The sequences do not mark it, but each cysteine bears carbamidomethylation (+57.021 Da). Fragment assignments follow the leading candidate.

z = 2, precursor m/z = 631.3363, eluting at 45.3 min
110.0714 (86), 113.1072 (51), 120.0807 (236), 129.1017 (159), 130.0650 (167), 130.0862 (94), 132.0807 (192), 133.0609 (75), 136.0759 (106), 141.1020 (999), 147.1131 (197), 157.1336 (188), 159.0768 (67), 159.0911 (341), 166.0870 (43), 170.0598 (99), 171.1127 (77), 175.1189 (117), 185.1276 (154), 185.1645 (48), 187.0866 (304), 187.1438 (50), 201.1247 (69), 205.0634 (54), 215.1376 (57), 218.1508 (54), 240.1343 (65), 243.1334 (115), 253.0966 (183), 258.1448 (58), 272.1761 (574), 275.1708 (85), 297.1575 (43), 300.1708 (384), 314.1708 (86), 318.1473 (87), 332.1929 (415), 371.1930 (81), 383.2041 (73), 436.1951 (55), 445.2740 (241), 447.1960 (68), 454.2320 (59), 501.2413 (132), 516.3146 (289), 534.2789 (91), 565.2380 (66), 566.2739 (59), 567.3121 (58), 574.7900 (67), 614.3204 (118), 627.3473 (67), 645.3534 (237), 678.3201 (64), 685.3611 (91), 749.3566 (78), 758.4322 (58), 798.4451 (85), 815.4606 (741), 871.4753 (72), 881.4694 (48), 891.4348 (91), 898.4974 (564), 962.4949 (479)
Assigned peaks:
147.1131 y1
275.1708 y2
332.1929 y3
445.2740 y4
516.3146 y5
645.3534 y6
758.4322 y7
815.4606 y8
962.4949 y9
574.7900 y10++
300.1708 b2
129.1017 y1-H2O
130.0862 y1-NH3
258.1448 y2-NH3
627.3473 y6-H2O
314.1708 y6-H2O++
798.4451 y8-NH3
898.4974 y9-CH4SO
566.2739 y10-NH3++
383.2041 b3-CH4SO
272.1761 a2
157.1336 internal AL-CO
171.1127 internal GL
185.1276 internal AL
205.0634 internal M[Oxidation]G
215.1376 internal LE-CO
243.1334 internal LE
318.1473 internal M[Oxidation]GL
371.1930 internal GLEA
159.0911 immonium W
Assignment: LWM[Oxidation]GLEALGQK (prob. 99%)
Modified residues: oxidation on M3 | Monoisotopic mass: 1260.6536 Da | Error: +3.5 ppm | Intensity explained: 60% | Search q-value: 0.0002 | Observed mass: 1260.658 Da | Residues whose order the peaks leave open: none

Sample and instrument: The protease here was trypsin. Instrument: Q Exactive; fragmentation: HCD.